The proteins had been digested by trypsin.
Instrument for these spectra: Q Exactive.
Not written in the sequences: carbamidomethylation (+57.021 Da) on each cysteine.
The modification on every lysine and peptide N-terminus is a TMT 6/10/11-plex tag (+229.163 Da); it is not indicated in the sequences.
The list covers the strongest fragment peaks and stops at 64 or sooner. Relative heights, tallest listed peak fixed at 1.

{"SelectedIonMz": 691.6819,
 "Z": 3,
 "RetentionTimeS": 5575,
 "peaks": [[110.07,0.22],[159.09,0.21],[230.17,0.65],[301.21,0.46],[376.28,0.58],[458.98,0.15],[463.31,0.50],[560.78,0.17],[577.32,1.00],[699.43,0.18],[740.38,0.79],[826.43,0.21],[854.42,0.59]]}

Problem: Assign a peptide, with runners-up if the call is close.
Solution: AFEYNPWTADWSK [secure]

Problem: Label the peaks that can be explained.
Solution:
376.28  y1
463.31  y2
301.21  b1
577.32  b3
740.38  b4
854.42  b5
826.43  a5
159.09  imm. W
230.17  tag ion

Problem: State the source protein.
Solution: Piwi-like protein 1 (piwil1, Q8UVX0), residues 465 to 477.

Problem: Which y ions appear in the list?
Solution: y1 and y2.

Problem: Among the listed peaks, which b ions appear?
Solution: b1, b3, b4 and b5.

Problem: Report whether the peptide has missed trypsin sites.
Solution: None.